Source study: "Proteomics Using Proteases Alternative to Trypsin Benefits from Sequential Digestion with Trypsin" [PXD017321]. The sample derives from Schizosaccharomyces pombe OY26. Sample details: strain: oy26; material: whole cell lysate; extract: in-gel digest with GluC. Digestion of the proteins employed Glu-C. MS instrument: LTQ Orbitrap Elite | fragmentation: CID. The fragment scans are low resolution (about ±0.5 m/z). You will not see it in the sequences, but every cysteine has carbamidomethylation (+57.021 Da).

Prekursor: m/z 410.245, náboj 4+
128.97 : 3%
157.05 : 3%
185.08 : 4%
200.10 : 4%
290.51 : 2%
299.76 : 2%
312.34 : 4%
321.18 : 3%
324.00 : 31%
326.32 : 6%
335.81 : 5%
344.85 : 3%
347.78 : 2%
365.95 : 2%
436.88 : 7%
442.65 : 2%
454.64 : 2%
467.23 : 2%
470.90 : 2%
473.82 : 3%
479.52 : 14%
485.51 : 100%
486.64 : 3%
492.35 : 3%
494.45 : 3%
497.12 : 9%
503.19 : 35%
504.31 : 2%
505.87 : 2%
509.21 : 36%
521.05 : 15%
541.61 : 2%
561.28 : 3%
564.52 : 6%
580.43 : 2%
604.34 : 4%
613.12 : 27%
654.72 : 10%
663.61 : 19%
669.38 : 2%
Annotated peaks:
324.00 → y10+++
521.05 → y11++
564.52 → y12++
613.12 → y13++
663.61 → y14++
509.21 → y16+++
185.08 → b2
669.38 → b7
479.52 → y15-H2O+++
503.19 → y16-H2O+++
580.43 → b6-H2O
485.51 → y10++ or y15+++
654.72 → y14-H2O++ or y14-NH3++
Suggested sequence: LAKTPSAPAAALKKAAE 99%
Mods: none
Elemental formula: C73H128N20O22
Share of listed intensity explained: 78%
Bond coverage: 7 of 16
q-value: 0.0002
From protein: Eukaryotic peptide chain release factor GTP-binding subunit (sup35, O74718)
Organism: Schizosaccharomyces pombe
Observed mass: 1636.951 Da
Stretches of unproven order: P8-E17